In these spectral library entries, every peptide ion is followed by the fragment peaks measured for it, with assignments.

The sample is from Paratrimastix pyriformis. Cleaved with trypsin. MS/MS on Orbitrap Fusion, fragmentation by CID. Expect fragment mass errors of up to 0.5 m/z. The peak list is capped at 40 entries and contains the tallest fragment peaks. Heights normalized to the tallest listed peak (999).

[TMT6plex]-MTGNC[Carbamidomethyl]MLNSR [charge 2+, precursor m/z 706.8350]
230.25 | 98
333.27 | 60 a1
359.19 | 51 y3-NH3
361.22 | 130 b1
376.28 | 76 y3
397.15 | 38
462.24 | 72 b2
473.23 | 69
489.21 | 41 y4
545.25 | 48
619.97 | 71
633.26 | 59 b4
652.38 | 37
661.20 | 102
674.39 | 999
675.98 | 60
684.69 | 215
685.77 | 43
688.39 | 47
689.19 | 57
697.93 | 589 p-H2O(2+)
780.21 | 41 y6
793.33 | 123 b5
924.22 | 172 b6
925.03 | 37 b6 M+1
939.21 | 46
940.30 | 42
951.35 | 124 y8
1037.44 | 227 b7
1052.37 | 317 y9
1053.41 | 52 y9 M+1
1068.63 | 47
1151.56 | 82 b8
1183.46 | 86
1238.63 | 53 b9
1254.53 | 54
1255.54 | 61
1256.65 | 44
1257.54 | 217
1258.52 | 334
How sure: high